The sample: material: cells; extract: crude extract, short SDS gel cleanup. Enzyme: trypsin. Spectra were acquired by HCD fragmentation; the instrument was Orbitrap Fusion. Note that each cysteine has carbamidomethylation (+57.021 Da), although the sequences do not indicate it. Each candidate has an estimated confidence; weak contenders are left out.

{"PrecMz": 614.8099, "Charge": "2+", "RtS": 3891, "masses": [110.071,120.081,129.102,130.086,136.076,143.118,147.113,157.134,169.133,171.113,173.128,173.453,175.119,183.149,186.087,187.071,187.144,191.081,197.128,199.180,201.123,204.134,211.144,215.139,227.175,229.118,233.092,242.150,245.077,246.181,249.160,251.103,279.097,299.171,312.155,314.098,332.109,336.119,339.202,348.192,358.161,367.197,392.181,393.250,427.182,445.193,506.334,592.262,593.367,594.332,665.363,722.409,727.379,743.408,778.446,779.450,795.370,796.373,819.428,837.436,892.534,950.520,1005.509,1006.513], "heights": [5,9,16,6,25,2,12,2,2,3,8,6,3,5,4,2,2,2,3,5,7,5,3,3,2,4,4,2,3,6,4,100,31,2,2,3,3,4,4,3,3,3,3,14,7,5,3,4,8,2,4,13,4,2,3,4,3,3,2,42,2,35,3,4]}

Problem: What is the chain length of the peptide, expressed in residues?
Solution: Peptide length = 10 residues.

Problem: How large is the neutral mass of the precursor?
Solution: With 1.00728 as the proton mass, (m/z − 1.00728) × 2 = 1227.605 Da.

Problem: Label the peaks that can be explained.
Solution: F immonium at 120.081, y1-18 at 129.102, y1-17 at 130.086, Y immonium at 136.076, y1 at 147.113, internal-SI-28 at 173.128, internal-SI at 201.123, internal-LD at 229.118, internal-DE at 245.077, y2 at 246.181, a2 at 251.103, b2 at 279.097, internal-DES-18 at 314.098, internal-DES at 332.109, internal-SIF at 348.192, internal-LDE at 358.161, b3 at 392.181, y3 at 393.250, internal-LDES at 445.193, y4 at 506.334, y5 at 593.367, y6 at 722.409, y7-18 at 819.428, y7 at 837.436, y8 at 950.520

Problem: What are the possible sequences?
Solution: DYLDESIFVK (confidence 99%)

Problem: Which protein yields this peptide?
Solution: WbqC family protein (SMUL_0387, A0AA86AJN6, Sulfurospirillum multivorans), residues 172 to 181.